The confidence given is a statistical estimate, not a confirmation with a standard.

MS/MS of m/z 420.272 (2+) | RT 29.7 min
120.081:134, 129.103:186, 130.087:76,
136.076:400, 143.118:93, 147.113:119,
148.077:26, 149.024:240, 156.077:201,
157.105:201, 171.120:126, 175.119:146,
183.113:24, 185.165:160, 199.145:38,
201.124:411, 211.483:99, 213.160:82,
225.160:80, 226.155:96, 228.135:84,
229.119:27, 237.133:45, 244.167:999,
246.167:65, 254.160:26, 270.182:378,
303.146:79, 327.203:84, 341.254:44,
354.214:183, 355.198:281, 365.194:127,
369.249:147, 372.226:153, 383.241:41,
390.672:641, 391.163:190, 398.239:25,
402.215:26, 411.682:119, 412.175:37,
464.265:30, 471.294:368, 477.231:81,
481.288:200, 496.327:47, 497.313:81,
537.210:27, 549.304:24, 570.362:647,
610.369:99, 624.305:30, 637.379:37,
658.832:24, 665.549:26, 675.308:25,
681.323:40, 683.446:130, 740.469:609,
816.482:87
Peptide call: LILQQPK (very likely)
Modified residues: none; Elemental formula: C39H70N10O10; Calculated mass: 838.5276 Da; Share of listed intensity explained: 22%; Cleavages seen: 3 of 6; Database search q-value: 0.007; Protein: Hypothetical transporter (BruAb1_1484, Q57C22); Taxon: Brucella abortus
Peak identities: 244.167 -> y2, 355.198 -> y3-NH3, 129.103 -> y1-H2O, 354.214 -> y3-H2O, 372.226 -> y3, 147.113 -> y1, 226.155 -> y2-H2O, 130.087 -> y1-NH3
Probably co-isolated: RPLNVGFSGGEK, charge 3, m/z 420.90; its peaks: 254.160 -> b2, 477.231 -> y5, 481.288 -> b4, 637.379 -> b6, 681.323 -> y7

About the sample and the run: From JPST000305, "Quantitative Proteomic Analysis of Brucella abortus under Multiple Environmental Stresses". Species sampled: Brucella abortus. Experimental condition: strain: 104-M; material: cells. Proteins were cut into peptides with trypsin. Tandem mass spectra were obtained on Q Exactive.